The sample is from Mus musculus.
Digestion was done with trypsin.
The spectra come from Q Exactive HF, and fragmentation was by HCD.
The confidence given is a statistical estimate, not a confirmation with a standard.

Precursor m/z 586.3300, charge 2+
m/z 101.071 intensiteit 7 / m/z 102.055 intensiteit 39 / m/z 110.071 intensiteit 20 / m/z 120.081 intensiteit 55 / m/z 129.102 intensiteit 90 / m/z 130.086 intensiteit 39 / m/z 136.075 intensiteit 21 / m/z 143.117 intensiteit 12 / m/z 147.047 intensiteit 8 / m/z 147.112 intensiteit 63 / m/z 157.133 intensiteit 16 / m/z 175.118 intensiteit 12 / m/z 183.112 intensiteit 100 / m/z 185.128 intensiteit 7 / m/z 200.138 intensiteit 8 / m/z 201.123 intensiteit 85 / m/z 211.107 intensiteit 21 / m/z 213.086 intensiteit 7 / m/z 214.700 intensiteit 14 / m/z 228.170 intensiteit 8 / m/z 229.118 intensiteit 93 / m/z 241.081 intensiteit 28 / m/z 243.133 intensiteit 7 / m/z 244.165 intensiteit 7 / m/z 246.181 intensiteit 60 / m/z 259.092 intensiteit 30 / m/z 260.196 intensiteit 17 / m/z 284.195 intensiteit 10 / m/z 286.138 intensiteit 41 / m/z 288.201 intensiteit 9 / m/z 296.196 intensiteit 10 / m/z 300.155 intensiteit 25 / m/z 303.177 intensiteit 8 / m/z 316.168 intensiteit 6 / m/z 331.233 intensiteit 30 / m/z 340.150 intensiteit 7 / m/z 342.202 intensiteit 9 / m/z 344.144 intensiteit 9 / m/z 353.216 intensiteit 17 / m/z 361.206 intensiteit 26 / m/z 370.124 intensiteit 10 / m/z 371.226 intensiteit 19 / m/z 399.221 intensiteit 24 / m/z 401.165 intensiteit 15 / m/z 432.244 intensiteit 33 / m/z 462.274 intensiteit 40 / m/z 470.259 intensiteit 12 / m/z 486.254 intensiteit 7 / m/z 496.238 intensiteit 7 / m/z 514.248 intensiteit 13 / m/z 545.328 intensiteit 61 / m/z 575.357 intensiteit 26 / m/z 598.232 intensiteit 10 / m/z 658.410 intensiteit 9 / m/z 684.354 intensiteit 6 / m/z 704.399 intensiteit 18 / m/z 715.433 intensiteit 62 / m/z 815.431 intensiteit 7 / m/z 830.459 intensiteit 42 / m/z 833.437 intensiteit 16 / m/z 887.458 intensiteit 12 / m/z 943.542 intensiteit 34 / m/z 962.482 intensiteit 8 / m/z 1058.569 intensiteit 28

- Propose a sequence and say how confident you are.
  LDLDGIIADVK
Probability correct: 99%

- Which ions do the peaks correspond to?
  147.112: y1
246.181: y2
361.206: y3
432.244: y4
545.328: y5
658.410: y6
715.433: y7
830.459: y8
943.542: y9
1058.569: y10
229.118: b2
342.202: b3
514.248: b5
129.102: y1-H2O
130.086: y1-NH3
228.170: y2-H2O
211.107: b2-H2O
496.238: b5-H2O
201.123: a2
486.254: a5
157.133: int IA-CO
185.128: int IA
284.195: int GII
286.138: int LDG
300.155: int IAD
344.144: int DLD
399.221: int LDGI
401.165: int DLDG

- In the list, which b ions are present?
  b2, b3 and b5.

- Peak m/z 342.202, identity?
  m/z 342.202 is b3: the first 3 residues (LDL), charge 1+.